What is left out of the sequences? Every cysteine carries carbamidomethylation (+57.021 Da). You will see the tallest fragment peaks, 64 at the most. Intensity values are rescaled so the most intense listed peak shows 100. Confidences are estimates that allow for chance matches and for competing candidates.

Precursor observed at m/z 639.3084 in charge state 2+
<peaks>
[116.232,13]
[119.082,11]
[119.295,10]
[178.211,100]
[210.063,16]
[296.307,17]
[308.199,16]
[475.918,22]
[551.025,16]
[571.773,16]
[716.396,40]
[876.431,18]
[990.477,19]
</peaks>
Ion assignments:
m/z 716.396: y5
m/z 876.431: y6
m/z 990.477: y7
Assignment: ISSNCPK[+114.0429]AMR [strong]
Formula: C50H88N18O17S2
Theoretical neutral mass: 1276.6016 Da
Precursor error: +0.5 ppm
Matched intensity: 24%
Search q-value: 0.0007
Protein match: Serine/threonine-protein kinase A-Raf (ARAF, P10398)
Protein's organism: Homo sapiens
Precursor neutral mass: 1276.602 Da
Order not shown by the fragments: I1-S3, P6-R10

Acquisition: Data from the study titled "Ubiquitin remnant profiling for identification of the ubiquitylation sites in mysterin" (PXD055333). Taxon: Homo sapiens. Experimental condition: strain: HEK293T; material: cells; genotype: mysterin RZ finger mutant (H4509A) overexpression; extract: K-ε-GG ubiquitin remnant peptide enrichment. The digest was prepared with trypsin. MS2 spectra: HCD, acquired on Orbitrap Fusion Lumos.